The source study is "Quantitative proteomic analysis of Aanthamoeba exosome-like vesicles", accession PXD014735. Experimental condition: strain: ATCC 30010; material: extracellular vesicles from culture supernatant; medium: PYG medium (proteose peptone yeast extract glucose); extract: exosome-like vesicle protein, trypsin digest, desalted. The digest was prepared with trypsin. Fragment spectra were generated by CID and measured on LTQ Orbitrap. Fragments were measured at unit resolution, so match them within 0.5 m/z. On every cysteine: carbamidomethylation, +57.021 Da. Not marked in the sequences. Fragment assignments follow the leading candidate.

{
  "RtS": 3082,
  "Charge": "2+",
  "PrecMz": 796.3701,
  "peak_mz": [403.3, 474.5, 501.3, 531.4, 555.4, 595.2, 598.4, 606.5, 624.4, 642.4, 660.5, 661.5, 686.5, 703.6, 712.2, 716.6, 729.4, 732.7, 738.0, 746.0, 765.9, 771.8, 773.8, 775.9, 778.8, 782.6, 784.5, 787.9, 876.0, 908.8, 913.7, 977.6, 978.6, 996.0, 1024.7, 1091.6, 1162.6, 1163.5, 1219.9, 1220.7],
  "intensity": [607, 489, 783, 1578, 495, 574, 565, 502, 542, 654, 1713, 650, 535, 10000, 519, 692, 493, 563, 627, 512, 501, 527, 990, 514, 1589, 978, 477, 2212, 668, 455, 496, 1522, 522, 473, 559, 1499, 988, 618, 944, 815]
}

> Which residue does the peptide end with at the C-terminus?
Arginine, i.e. R.

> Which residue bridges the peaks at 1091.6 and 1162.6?
For a gap of 71.0, the match is alanine (A), with residue mass 71.0.

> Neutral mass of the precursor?
With 1.00728 as the proton mass, (m/z − 1.00728) × 2 = 1590.726 Da.

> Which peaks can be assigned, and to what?
403.3  y3+
501.3  b5+
531.4  y5+
598.4  b6-NH3+
642.4  y6-H2O+
660.5  y6+
661.5  y6+ isotope
703.6  y12++
784.5  b7-NH3+
977.6  y8+
978.6  y8+ isotope
1091.6  y9+
1162.6  y10+
1163.5  y10+ isotope

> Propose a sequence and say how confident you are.
SVWGANWMEGAVER (almost certain, 99%)

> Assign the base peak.
m/z 703.6 represents y12++, namely the last 12 residues (WGANWMEGAVER), charge 2+.

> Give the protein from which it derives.
Amine oxidase (ACA1_097590, L8GK33), residues 463 to 476.